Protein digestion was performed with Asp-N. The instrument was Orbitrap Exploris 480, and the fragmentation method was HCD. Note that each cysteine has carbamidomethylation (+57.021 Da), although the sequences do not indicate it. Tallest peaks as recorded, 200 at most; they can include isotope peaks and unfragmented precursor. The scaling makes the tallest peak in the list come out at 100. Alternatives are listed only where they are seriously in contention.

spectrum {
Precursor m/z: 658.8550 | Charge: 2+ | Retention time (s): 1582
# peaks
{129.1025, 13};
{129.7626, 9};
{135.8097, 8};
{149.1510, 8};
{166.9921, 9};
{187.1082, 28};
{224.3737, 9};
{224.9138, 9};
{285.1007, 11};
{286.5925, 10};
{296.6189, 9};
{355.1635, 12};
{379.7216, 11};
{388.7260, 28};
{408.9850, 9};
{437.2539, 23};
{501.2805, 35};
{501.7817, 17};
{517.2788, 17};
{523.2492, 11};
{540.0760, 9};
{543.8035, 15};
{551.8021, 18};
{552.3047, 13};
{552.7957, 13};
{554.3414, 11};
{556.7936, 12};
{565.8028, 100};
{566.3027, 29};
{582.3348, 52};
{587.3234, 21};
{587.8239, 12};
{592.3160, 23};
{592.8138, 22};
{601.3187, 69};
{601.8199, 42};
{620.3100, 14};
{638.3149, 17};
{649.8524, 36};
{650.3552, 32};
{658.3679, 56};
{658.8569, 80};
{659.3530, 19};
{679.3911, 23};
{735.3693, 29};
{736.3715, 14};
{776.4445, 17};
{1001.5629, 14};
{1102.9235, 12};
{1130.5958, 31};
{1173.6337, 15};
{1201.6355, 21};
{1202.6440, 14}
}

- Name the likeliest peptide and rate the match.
  ERKPAPPPQEAP
Confidence in the match: 99%

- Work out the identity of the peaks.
  - y2, 187.11
- y6, 638.31
- y7, 735.37
- b5, 582.33
- b6, 679.39
- b7, 776.44
- b7(2+), 388.73
- b8(2+), 437.25
- b9, 1001.56
- b9(2+), 501.28
- b10, 1130.60
- b10(2+), 565.80
- b11, 1201.64
- b11(2+), 601.32
- y5-H2O, 523.25
- y6-H2O, 620.31
- b7-H2O(2+), 379.72
- b10-H2O(2+), 556.79
- b11-H2O(2+), 592.32
- a5, 554.34
- a11, 1173.63
- p-H2O(2+), 649.85
- p(2+), 658.86
- int(PQE), 355.16
- b9(2+) 13C, 501.78
- b10(2+) 13C, 566.30
- b11-H2O(2+) 13C, 592.81
- b11(2+) 13C, 601.82
- p-H2O(2+) 13C, 650.36
- p(2+) 13C, 659.35
- y7 13C, 736.37
- b11 13C, 1202.64

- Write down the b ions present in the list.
  b5, b6, b7, b8, b9, b10 and b11.

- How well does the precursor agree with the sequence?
  theoretical_mz=658.8515; error=+5.3 ppm.